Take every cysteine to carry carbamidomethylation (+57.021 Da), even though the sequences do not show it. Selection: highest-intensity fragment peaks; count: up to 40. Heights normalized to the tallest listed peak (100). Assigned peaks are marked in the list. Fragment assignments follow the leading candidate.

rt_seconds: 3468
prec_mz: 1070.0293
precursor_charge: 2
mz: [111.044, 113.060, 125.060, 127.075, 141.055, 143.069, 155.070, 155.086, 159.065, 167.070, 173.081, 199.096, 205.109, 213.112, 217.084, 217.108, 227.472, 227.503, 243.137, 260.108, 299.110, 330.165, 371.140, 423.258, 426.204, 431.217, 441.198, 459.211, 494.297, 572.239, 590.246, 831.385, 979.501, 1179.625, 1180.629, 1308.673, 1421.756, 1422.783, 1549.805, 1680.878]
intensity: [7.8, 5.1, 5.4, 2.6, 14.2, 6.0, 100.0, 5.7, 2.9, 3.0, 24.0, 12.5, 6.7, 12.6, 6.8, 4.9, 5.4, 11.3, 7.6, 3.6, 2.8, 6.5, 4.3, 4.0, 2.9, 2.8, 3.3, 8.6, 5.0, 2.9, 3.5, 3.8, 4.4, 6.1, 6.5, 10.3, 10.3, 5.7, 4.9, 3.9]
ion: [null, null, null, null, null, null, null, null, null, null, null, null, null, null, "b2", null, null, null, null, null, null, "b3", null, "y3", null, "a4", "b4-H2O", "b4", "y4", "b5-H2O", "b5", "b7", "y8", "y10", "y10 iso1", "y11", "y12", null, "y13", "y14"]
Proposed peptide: TDLEMQIESLNEELAYLK [high, 99%]
Elemental formula: C93H151N21O34S
Bonds covered: 10 of 17
Measured neutral mass: 2138.044 Da
Order not shown by the fragments: T1-D2, S9-L10, N11-L14, Y16-K18

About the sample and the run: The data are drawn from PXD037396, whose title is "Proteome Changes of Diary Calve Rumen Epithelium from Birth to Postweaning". The sample was sourced from Bos taurus. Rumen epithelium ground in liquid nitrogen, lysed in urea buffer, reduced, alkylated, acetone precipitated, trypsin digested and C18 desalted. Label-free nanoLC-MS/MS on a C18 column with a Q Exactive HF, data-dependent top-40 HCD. Experimental condition: strain: Holstein; material: rumen epithelium. The protein sample was treated with trypsin for digestion. MS/MS on Q Exactive HF, fragmentation by HCD.